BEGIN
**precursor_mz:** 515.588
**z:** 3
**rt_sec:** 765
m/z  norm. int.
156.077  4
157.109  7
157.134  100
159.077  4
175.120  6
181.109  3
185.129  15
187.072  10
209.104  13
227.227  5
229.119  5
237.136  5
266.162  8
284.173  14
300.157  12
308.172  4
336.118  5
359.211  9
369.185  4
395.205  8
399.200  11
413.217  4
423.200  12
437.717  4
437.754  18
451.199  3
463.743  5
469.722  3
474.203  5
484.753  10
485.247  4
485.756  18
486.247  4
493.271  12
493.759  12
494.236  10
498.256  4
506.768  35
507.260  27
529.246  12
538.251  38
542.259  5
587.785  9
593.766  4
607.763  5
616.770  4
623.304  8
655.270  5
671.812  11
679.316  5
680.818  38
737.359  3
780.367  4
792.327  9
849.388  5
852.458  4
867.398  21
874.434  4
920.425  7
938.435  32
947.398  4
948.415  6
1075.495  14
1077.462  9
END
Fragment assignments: no ion series assigned
Peptide: unidentified
Neutral mass: 1543.742 Da

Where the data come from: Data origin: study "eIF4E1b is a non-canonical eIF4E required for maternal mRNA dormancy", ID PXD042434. Material from Danio rerio was analysed. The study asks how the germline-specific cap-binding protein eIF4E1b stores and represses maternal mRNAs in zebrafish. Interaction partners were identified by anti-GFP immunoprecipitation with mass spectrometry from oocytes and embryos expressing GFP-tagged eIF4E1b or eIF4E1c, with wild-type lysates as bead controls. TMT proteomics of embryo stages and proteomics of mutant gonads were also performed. Proteolysis: trypsin. These are HCD spectra.